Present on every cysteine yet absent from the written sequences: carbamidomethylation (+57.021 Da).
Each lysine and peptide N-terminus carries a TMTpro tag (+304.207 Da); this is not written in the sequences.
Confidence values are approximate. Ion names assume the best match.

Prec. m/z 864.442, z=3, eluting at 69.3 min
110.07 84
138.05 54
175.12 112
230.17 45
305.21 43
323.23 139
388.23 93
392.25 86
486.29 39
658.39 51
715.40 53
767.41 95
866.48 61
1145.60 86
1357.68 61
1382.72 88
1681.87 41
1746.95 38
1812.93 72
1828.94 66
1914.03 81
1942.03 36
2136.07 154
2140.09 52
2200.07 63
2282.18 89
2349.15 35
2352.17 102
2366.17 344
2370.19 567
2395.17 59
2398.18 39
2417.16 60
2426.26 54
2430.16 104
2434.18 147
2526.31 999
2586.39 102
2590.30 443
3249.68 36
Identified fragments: 175.12 y1, 388.23 y3, 2200.07 y19, 392.25 b1, 715.40 b4, 1382.72 b10, 1681.87 b13, 1828.94 b14, 1942.03 b15, 1145.60 y10-CH4SO, 1357.68 y12-CH4SO, 1812.93 y16-CH4SO, 2136.07 y19-CH4SO, 2140.09 b17-CH4SO, 1914.03 a15, 305.21 cleaved tag
Putative peptide: SPPELGERPDEIGFIM(ox)DNVR (confidence 0.90)
PTMs: oxidation on M16; Molecular formula: C106[13C]7H180N28[15N]2O37S; Calculated monoisotopic mass: 2590.3022 Da; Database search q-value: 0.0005; Stretches of unproven order: P2-E4, L5-D10, E11-G13, M16-D17, N18-V19

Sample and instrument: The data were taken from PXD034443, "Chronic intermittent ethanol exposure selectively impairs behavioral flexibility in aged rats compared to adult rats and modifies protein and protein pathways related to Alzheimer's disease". The sample was taken from Rattus norvegicus. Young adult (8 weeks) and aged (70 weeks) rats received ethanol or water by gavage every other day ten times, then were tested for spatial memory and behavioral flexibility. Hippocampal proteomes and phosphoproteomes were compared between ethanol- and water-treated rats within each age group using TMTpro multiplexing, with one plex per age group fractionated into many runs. Conditions of this sample: material: hippocampus; time: aged (70 weeks old at start); tmt mix: ethanol gavage and water gavage rats; fraction: 13. Digestion: trypsin. For these measurements the instrument was Q Exactive HF.